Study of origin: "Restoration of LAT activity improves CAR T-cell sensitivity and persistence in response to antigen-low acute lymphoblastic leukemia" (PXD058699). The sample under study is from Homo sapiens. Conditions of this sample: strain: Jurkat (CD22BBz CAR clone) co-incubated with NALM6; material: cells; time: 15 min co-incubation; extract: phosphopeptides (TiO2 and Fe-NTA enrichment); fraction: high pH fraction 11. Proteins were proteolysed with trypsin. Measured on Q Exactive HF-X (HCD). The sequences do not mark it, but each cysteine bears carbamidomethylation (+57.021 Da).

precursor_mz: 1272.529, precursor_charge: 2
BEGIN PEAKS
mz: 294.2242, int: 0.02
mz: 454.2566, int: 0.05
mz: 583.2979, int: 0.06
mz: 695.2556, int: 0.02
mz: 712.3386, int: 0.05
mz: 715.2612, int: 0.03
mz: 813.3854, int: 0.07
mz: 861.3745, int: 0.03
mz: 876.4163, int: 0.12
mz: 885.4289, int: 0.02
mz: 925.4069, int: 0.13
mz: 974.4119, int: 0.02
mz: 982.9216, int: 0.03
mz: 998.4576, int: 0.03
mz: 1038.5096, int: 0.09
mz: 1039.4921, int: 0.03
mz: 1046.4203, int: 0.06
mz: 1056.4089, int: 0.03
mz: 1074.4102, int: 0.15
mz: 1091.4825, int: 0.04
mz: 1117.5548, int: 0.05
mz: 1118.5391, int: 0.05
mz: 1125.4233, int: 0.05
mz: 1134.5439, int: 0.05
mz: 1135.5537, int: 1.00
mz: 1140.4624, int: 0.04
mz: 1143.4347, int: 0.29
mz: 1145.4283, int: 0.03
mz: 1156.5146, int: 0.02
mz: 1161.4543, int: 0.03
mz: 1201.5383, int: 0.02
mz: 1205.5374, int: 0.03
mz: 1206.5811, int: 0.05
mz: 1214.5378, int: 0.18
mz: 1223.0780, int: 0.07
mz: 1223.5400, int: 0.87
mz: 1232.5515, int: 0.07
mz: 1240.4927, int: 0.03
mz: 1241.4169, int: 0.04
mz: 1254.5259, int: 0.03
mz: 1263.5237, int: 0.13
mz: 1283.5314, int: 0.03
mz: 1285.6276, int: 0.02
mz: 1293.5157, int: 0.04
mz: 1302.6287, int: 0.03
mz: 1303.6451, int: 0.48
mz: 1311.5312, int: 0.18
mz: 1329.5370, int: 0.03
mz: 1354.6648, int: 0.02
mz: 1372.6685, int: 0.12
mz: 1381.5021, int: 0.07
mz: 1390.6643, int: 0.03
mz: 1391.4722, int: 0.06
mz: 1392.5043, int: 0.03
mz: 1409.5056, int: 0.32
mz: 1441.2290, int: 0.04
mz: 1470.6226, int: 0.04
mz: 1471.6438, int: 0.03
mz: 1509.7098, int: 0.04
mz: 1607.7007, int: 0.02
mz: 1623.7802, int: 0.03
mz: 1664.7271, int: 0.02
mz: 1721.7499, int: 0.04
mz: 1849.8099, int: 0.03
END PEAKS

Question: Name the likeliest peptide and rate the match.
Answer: YTGEEDGAGGHS(ph)PAPPQTEECLR(+6)
Assignment confidence: 99%

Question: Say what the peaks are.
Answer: y9 1135.5537 | parent-H3PO4++ 1223.5400 | y11 1303.6451 | b14 1409.5056 | b12-H3PO4 1143.4347 | b14-H3PO4 1311.5312 | b11 1074.4102 | y17++ 925.4069 | parent-H2O++ 1263.5237 | y17-H3PO4++ 876.4163 | y12-H3PO4 1372.6685 | y8 1038.5096 | y6 813.3854 | a14 1381.5021 | y4 583.2979 | a11 1046.4203 | y9-NH3 1118.5391 | y9-H2O 1117.5548 | y3 454.2566 | y10 1206.5811 | y5 712.3386 | b12 1241.4169 | y21++ 1140.4624 | y21-H3PO4++ 1091.4825 | y13-H3PO4 1509.7098 | y15 1721.7499 | y15-H3PO4 1623.7802 | y18++ 982.9216 | b11-H2O 1056.4089 | y19-H3PO4++ 998.4576 | b13-H3PO4 1240.4927 | y17 1849.8099 | y15++ 861.3745 | b6 695.2556 | y11-H2O 1285.6276 | y2 294.2242 | y13 1607.7007 | y18-NH3++ 974.4119 | y14 1664.7271

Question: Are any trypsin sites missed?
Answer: Missed sites: 0.